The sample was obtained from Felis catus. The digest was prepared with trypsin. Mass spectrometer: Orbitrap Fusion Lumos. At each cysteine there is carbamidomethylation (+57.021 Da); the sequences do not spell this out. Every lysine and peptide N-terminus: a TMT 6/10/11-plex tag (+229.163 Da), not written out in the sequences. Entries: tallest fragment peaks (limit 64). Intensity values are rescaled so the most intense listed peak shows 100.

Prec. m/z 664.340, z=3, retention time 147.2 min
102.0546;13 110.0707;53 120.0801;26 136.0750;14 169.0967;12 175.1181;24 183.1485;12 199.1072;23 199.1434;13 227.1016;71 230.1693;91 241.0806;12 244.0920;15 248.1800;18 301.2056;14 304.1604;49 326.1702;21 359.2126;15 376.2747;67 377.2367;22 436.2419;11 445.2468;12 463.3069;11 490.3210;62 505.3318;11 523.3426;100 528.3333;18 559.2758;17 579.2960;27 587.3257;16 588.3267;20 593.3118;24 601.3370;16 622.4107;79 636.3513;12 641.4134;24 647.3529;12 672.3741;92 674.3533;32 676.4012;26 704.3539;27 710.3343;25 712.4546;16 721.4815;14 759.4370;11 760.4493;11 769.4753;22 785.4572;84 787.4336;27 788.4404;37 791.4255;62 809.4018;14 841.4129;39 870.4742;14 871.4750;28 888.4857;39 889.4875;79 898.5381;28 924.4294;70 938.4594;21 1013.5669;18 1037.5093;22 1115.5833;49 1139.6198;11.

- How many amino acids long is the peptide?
  15 amino acid residues.

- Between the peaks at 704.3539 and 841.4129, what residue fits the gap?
  Taking the difference yields 137.0590, in agreement with histidine (H), residue mass 137.0589.

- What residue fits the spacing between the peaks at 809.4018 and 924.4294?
  The gap comes to 115.0276. The residue that fits is aspartate (D), residue mass 115.0269.

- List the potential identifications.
  AYN[Deamidated]MVDIIHSVVDER
Match confidence: 98%

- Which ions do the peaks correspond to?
  * 102.0546 = immonium E
* 110.0707 = immonium H
* 136.0750 = immonium Y
* 175.1181 = y1
* 230.1693 = cleaved tag
* 301.2056 = b1
* 304.1604 = y2
* 579.2960 = b3
* 704.3539 = y6
* 710.3343 = b4
* 809.4018 = b5
* 841.4129 = y7
* 924.4294 = b6
* 1037.5093 = b7